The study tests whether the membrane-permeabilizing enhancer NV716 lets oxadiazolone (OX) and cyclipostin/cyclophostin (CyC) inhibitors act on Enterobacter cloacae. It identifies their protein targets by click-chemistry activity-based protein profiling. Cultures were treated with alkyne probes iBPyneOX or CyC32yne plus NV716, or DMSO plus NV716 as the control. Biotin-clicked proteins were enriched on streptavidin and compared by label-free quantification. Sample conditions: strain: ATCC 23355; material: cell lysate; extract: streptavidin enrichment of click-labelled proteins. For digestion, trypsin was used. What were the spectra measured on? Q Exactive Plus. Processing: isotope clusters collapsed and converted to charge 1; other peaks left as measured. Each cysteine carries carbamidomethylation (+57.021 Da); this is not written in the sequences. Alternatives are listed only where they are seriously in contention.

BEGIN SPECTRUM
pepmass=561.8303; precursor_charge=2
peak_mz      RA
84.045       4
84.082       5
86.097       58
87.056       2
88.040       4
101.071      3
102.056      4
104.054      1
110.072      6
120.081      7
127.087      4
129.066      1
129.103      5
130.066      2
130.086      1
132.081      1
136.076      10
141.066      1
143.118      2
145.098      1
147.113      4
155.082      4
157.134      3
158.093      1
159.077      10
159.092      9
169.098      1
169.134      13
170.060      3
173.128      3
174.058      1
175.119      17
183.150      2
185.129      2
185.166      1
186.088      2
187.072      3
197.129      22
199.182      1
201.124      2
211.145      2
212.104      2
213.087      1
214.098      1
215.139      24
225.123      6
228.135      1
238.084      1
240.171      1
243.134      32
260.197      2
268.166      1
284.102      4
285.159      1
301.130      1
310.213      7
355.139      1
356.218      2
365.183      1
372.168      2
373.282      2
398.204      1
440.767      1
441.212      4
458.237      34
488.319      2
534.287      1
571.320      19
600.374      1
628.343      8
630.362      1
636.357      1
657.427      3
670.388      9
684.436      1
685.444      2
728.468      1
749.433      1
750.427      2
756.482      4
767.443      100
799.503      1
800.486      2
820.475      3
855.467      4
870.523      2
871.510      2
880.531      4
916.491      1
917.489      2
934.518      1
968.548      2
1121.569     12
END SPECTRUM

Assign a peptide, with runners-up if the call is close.
ELLPVIPADR 99%

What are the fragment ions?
{"immonium E-H2O": 84.045, "immonium L/I": 86.097, "immonium D": 88.040, "a1": 102.056, "y1-NH3": 158.093, "int. AD-CO": 159.077, "int. PA": 169.098, "int. PV-CO": 169.134, "y1": 175.119, "int. LP-CO": 183.150, "int. AD": 187.072, "int. PV": 197.129, "int. LP": 211.145, "a2": 215.139, "b2-H2O": 225.123, "b2": 243.134, "int. LPV": 310.213, "b3": 356.218, "y8++": 440.767, "y4-NH3": 441.212, "y4": 458.237, "y5": 571.320, "y6": 670.388, "y7-H2O": 749.433, "y7": 767.443, "y8": 880.531}

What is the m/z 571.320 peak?
The signal at m/z 571.320 corresponds to y5, namely the last 5 residues (IPADR), charge 1+.

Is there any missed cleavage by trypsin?
It has none.